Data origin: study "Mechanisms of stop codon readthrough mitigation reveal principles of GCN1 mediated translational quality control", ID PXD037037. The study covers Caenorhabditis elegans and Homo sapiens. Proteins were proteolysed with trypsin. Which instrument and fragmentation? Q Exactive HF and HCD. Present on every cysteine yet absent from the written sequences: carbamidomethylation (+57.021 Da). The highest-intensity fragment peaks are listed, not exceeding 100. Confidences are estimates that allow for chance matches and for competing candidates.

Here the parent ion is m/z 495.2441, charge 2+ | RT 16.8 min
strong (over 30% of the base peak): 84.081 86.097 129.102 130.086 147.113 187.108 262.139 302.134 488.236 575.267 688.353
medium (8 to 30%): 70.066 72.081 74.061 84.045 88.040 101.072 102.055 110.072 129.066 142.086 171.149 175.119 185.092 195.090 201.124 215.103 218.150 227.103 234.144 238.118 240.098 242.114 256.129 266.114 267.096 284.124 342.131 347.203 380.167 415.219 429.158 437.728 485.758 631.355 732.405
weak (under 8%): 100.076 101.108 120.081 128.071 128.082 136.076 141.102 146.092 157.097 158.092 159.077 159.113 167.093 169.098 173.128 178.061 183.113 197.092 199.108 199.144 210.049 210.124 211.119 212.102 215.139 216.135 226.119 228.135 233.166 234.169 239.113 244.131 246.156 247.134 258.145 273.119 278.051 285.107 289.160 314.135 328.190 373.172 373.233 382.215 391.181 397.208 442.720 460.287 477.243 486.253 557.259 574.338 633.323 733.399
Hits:
- VSDSVEPEK [80%]
Neutral mass: 988.474 Da
Fragment ions: 70.066 = Imm-P | 72.081 = Imm-V | 84.045 = Imm-E-H2O | 84.081 = Imm-K-NH3 | 88.040 = Imm-D | 101.108 = Imm-K | 102.055 = Imm-E | 129.102 = y1-H2O+ | 130.086 = y1-NH3+ | 147.113 = y1+ | 159.113 = a2+ | 169.098 = b2-H2O+ | 187.108 = b2+ | 258.145 = y2-H2O+ | 284.124 = b3-H2O+ | 302.134 = b3+ | 488.236 = b5+ | 688.353 = y6+